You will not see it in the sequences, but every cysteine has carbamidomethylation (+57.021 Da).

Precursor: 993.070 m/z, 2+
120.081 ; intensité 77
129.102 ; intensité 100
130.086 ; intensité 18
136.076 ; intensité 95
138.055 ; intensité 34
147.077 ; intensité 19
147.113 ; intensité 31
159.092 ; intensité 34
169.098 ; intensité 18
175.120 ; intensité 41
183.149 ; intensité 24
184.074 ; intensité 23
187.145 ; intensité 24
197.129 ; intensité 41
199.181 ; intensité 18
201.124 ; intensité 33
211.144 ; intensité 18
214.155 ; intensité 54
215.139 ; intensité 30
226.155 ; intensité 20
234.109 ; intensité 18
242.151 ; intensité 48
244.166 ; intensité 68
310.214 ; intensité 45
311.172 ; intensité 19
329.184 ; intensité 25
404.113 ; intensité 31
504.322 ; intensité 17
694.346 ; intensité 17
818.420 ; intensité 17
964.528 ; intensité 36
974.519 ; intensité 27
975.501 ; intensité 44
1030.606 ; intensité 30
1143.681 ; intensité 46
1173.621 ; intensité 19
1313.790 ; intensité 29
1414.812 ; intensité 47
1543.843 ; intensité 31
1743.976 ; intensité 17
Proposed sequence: QLSLETGILAENIVFLPK (near certain, 98%)
PTMs: none | Chemical formula: C92H153N21O27 | Calculated monoisotopic mass: 1984.1245 Da | Bond coverage: 9 of 17 | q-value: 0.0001 | Measured neutral mass: 1984.125 Da | Order not fixed by the main ion series: Q1-L2, L4-E5, G7-I8, A10-V14, F15-L16
Peak labels: 120.081 = immonium F, 129.102 = y1-H2O, 130.086 = y1-NH3, 147.113 = y1, 183.149 = internal LP-CO, 201.124 = internal LS, 211.144 = internal LP, 214.155 = a2, 226.155 = y2-H2O, 242.151 = b2, 244.166 = y2, 311.172 = b3-H2O, 329.184 = b3, 504.322 = y4, 1030.606 = y9, 1143.681 = y10, 1313.790 = y12, 1414.812 = y13, 1743.976 = y16

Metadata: The sample comes from Dicentrarchus labrax. The study characterises the serum proteome of European sea bass by shotgun proteomics and compares serum from fish vaccinated against red-spotted grouper nervous necrosis nodavirus (RGNNV) with serum from unvaccinated fish. Digestion enzyme: trypsin. The peptides were measured on Orbitrap Exploris 480.